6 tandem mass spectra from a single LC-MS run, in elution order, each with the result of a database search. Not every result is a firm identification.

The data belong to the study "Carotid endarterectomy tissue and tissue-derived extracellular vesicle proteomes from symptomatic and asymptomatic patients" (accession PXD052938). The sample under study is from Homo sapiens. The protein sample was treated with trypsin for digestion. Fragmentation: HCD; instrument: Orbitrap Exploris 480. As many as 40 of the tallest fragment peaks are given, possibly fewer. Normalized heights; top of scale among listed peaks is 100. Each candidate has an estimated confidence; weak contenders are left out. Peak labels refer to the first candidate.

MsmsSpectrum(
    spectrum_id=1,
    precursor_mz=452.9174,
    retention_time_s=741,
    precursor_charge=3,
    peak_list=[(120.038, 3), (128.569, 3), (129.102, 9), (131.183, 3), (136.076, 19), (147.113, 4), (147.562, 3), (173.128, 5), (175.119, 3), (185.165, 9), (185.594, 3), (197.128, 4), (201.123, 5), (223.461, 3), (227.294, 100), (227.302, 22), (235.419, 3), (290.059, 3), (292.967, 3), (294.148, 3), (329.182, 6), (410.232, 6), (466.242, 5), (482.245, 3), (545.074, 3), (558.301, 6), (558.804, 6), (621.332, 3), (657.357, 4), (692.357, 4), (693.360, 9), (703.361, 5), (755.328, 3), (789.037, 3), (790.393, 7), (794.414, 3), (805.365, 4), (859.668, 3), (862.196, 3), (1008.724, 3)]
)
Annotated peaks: y1 147.113; y6 657.357; y6 2+ 329.182; y7 794.414; y8 2+ 466.242; y10 2+ 558.301; y11 3+ 410.232; y1-H2O 129.102; y10 2+ M+1 558.804
Possible identities:
* GAIAIHHPNVAEK (90%)
Explained intensity: 16%

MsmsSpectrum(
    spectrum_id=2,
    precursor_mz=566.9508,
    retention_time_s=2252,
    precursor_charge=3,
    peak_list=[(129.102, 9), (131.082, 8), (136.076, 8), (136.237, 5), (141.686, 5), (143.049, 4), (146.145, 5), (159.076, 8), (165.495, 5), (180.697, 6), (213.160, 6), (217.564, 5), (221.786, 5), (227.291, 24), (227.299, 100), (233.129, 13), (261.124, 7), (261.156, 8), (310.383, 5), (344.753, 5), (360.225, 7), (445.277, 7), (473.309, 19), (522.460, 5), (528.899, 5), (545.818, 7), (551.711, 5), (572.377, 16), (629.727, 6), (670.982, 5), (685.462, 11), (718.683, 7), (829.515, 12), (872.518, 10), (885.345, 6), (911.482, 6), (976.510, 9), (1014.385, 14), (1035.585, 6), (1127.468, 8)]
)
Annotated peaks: y3 261.156; y3 2+ 131.082; y4 360.225; y5 473.309; y6 572.377; y7 685.462; b8 885.345; b9 1014.385; b10 1127.468; y1-H2O 129.102
Possible identities:
* TP(+15.99)HAEDM(+15.99)AELVIVGGK (35%)

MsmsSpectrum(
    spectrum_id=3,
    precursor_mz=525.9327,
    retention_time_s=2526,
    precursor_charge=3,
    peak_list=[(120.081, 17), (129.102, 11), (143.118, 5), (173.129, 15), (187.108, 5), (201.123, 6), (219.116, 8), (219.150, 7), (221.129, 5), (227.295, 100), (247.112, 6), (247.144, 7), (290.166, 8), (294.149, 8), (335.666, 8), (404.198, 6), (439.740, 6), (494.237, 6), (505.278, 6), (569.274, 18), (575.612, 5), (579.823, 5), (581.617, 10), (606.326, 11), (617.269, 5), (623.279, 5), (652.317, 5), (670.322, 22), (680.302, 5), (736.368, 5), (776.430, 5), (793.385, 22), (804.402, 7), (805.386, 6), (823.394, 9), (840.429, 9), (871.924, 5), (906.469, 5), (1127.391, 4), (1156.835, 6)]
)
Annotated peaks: y2 294.149; y4 569.274; y5 670.322; y5 2+ 335.666; y7 840.429; b4 494.237; b6 736.368; b7 793.385; b8 906.469; y1-H2O 129.102; y3-H2O 404.198; y4-CH4SO 505.278; y5-CH4SO 606.326; y5-H2O 652.317; y7-CH4SO 776.430; a2 201.123; immonium F 120.081
Possible identities:
* LN(+0.98)HQLEGLTFQM(+15.99)K (65%)
* LNHQ(+0.98)LEGLTFQM(+15.99)K (30%)
Same sequence; the site is what is uncertain.

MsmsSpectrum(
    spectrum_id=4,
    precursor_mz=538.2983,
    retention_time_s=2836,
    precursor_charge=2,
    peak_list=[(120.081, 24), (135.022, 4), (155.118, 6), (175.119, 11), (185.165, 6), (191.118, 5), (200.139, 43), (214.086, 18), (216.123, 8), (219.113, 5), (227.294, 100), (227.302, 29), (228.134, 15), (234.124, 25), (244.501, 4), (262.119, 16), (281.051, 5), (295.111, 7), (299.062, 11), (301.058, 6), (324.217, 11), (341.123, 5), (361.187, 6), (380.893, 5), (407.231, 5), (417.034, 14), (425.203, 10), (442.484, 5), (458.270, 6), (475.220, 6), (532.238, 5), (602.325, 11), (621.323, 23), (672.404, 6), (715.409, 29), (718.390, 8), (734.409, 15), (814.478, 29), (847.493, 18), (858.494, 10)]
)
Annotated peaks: y1 175.119; y5 602.325; y6 715.409; y7 814.478; b2 262.119; b3 361.187; a2 234.124; immonium F 120.081
Possible identities:
* NFVIN(+0.98)VVNR (50%)
* NFVINVVN(+0.98)R (45%)
Same sequence; the site is what is uncertain.

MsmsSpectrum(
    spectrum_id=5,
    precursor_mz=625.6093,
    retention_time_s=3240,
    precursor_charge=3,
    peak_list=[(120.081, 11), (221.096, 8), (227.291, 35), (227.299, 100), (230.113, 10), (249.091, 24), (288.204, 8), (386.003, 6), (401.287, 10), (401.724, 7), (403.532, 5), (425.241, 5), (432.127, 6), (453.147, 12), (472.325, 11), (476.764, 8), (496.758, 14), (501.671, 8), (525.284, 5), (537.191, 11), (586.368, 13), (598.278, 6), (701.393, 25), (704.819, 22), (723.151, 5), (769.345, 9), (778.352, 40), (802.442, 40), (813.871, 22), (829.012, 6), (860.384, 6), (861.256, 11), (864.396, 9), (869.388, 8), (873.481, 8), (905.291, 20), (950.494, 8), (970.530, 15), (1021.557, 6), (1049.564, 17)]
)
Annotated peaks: y2 288.204; y3 401.287; y4 472.325; y5 586.368; y6 701.393; y7 802.442; y7 2+ 401.724; y8 873.481; y9 970.530; y13 2+ 704.819; y14 2+ 778.352; y15 2+ 813.871; y16 2+ 864.396; b2 249.091; b8 905.291; y9-H2O 2+ 476.764; y14-H2O 2+ 769.345; a2 221.096; immonium F 120.081
Possible identities:
* M(+15.99)TAFDADDPATDNALLR plus a sodium ion in place of a proton (+21.982 Da), site not determined (90%)

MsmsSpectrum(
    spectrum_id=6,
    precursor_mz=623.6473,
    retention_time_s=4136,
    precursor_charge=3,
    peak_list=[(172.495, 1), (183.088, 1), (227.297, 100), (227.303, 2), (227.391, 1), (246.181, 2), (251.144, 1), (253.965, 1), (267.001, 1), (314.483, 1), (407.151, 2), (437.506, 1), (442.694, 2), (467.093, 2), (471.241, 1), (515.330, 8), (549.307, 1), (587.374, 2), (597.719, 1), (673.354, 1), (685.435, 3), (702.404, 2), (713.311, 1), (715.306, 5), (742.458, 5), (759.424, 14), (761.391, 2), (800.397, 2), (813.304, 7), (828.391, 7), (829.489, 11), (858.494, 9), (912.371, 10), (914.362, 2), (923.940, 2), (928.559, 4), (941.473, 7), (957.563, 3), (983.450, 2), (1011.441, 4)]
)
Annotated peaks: y2 246.181; y5 587.374; y6 702.404; y7 759.424; y8 858.494; y9 957.563; y14 2+ 761.391; b7 813.304; b8 912.371; b9 1011.441; a9 983.450
Possible identities:
* M(+15.99)SINAEEVVVGDLVEVK + a sodium ion in place of a proton (+21.982 Da) (site open) (90%)